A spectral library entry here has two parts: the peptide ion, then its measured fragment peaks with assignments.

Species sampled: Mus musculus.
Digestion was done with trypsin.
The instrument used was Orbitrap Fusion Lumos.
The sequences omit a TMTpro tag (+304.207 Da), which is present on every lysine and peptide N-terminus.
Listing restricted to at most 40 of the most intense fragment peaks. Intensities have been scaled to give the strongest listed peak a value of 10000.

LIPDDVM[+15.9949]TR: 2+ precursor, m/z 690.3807
158.092=269 = y1-NH3+
175.118=1306 = y1+
230.170=854
259.139=767 = y2-NH3+
276.166=520 = y2+
284.135=471
302.145=266
305.214=935 = tag ion
317.169=407
328.113=434 = PDD internal
342.177=333
390.303=830 = a1+
418.298=3599 = b1+
427.181=317 = PDDV internal
451.319=323
458.272=3320 = y4-CH4SO+
503.386=498 = a2+
522.269=1434 = y4+
531.381=4148 = b2+
573.298=2377 = y5-CH4SO+
605.320=665
637.297=864 = y5+
714.319=285
743.461=939 = b4+
768.351=292
785.377=2069 = y7-CH4SO+
849.375=815 = y7+
858.487=2268 = b5+
898.462=958 = y8-CH4SO+
929.561=1012 = a6+
957.555=574 = b6+
962.460=320 = y8+
1011.544=259
1086.589=574 = b7-H2O+
1141.608=387
1154.615=1185
1218.610=271
1219.612=601
1315.752=10000
1364.727=334
Confidence in the match: near certain

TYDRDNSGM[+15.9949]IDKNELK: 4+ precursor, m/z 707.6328
230.170=5496
233.180=1666
305.214=2739 = tag ion
388.287=1566
451.320=4904 = y1+
464.246=1181
564.403=3344 = y2+
625.372=1991
675.904=2262
677.915=869 = y6++
684.352=2615 = b3+
693.445=1372 = y3+
807.490=1869 = y4+
807.554=866
955.480=2048 = b5+
1021.524=1414
1179.759=1076
1237.604=1470
1239.792=2577 = y5+
1253.663=1154
1254.675=3631
1257.683=2545
1259.132=1391
1355.686=4904
1396.795=927
1413.998=3953
1414.258=6212 = precursor++
1524.723=5415 = b11-CH4SO+
1588.723=1002 = b11+
1925.043=1265
2080.164=911 = y13-CH4SO+
2200.109=1151 = b14-CH4SO+
2378.221=1154
2441.225=1643
2534.338=1070
2585.343=845
2602.373=1575
2667.376=1386
2746.493=1544
2763.509=10000
Confidence in the match: near certain